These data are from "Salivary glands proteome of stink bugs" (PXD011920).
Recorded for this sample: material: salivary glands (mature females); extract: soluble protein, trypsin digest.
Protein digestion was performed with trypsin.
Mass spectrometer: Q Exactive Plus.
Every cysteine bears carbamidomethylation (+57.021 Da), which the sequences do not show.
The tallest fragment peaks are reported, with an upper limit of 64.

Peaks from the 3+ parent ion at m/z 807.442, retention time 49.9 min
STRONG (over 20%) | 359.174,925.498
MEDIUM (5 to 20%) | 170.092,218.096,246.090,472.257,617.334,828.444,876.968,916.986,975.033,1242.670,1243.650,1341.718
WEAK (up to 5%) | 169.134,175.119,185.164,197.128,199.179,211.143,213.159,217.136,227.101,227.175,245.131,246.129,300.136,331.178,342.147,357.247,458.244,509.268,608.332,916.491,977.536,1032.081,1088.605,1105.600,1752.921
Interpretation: NMLIVPPGSGIVHQVNLEYLAR (prob. 0.99)
Modifications: none; Chemical formula: C109H178N30O30S; Share of listed intensity explained: 88%; Cleavages seen: 11 of 21; Measured neutral mass: 2419.304 Da; Order not shown by the fragments: N1-M2, G8-I11, V15-A21
Interpreted peaks:
169.13	internal VP-CO
175.12	y1
185.16	internal IV-CO
197.13	internal VP
199.18	internal LI-CO
213.16	internal IV
217.14	internal ML-CO
218.10	a2
227.18	internal LI
245.13	internal ML
246.09	b2
331.18	a3
342.15	b3-NH3
359.17	b3
472.26	b4
509.27	internal PPGSGI
828.44	y15++
876.97	y16++
916.49	y17-H2O++
916.99	y17-NH3++
925.50	y17++
975.03	y18++
977.54	y8
1105.60	y9
1242.67	y10
1341.72	y11
1752.92	y16